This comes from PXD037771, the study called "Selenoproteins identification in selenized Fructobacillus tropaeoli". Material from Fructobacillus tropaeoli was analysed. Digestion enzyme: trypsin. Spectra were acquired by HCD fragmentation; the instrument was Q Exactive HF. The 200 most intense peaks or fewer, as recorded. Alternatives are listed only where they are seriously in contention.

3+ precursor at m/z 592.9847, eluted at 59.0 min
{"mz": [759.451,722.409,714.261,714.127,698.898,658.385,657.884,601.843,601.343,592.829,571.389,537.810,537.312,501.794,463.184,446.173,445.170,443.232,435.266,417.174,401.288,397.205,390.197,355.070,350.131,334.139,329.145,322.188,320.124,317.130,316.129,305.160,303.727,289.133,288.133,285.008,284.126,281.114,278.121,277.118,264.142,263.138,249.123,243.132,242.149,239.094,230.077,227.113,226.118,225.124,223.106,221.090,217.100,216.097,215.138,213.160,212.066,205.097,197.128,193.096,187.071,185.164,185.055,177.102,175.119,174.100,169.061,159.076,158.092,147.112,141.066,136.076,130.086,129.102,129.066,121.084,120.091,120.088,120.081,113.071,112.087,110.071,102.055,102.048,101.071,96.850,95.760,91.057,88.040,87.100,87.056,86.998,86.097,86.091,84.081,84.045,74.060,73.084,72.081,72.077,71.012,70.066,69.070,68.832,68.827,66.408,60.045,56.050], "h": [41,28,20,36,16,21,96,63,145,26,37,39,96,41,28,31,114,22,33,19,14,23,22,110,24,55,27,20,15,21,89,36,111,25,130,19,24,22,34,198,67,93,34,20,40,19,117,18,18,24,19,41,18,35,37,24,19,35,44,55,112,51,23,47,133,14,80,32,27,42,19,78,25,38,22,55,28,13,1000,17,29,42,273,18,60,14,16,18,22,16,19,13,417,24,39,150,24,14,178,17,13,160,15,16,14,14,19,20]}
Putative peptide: EGFELQASRPQVIFR
Confidence in the match: confident
Formula: C80H125N23O23
Backbone bonds with an ion: 10 of 14
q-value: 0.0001
Organism: Fructobacillus tropaeoli
Residues whose order the peaks leave open: E1-G2, S8-R9, P10-V12
Annotated peaks: y1 at 175.12; y2 at 322.19; y3 at 435.27; y6 at 759.45; y8²⁺ at 501.79; y9²⁺ at 537.31; y10²⁺ at 601.34; y11²⁺ at 657.88; y12²⁺ at 722.41; b2 at 187.07; b3 at 334.14; b4 at 463.18; y1-NH3 at 158.09; y2-NH3 at 305.16; b2-H2O at 169.06; b3-H2O at 316.13; b4-H2O at 445.17; a1 at 102.06; a2 at 159.08; int GF-CO at 177.10; int VI-CO at 185.16; int GF at 205.10; int VI at 213.16; int EL-CO at 215.14; int EL-H2O at 225.12; int PQ at 226.12; int LQ at 242.15; int EL at 243.13; int FE-CO at 249.12; int FE at 277.12; imm. S at 60.05; imm. P at 70.07; imm. V at 72.08; imm. E-H2O at 84.05; imm. L/I at 86.10; imm. Q at 101.07; imm. R-NH3 at 112.09; imm. F at 120.08; imm. V iso1 at 73.08; imm. L/I iso1 at 87.10; imm. F iso1 at 121.08; int FE iso1 at 278.12; b3-H2O iso1 at 317.13; b4-H2O iso1 at 446.17; y9²⁺ iso1 at 537.81; y10²⁺ iso1 at 601.84; y11²⁺ iso1 at 658.39